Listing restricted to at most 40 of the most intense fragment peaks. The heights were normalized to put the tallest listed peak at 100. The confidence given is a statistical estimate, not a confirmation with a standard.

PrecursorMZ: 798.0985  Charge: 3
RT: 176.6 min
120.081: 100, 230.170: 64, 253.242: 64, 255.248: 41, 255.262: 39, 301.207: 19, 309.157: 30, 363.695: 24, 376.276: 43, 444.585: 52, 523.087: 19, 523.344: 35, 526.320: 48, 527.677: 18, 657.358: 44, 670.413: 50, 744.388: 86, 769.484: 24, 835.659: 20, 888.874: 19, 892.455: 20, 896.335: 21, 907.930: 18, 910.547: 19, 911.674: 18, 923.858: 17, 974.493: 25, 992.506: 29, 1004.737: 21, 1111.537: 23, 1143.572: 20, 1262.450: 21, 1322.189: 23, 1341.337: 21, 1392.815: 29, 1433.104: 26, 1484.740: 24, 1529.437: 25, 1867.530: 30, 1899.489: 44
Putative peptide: [TMT6plex]-APQMSFTFASPTQVFFK[TMT6plex] [99%]
Modifications: a TMT 6/10/11-plex tag on the N-terminus and a TMT 6/10/11-plex tag on K17
Molecular formula: C108[13C]8H172N22[15N]2O28S
Matched intensity: 43%
Backbone bonds with an ion: 9 of 16
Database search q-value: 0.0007
Protein match: ATP synthase F(1) complex subunit delta, mitochondrial (A0A3Q2E3D0)
Location: 27-43
Organism: Cyprinodon variegatus
Neutral mass: 2391.274 Da
Specificity: one end was not made by the enzyme
Order not shown by the fragments: P2-Q3, F6-T7, F8-Q13
Identified fragments: 120.081 [immonium F] | 230.170 [cleaved tag] | 301.207 [b1] | 376.276 [y1] | 523.344 [y2] | 526.320 [b3] | 657.358 [b4] | 670.413 [y3] | 744.388 [b5] | 769.484 [y4] | 974.493 [b7-H2O] | 992.506 [b7]

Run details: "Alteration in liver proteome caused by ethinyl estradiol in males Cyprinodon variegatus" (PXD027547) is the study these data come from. The sample comes from Cyprinodon variegatus. Sample conditions: run type: fraction series; material: liver; sex: male; TMT mix: 5 ethinyl estradiol 100 ng/L pools and 5 solvent control (DMSO) pools; time: 7 days exposure. The peptides result from digestion with trypsin. Acquisition was done on LTQ Orbitrap Elite.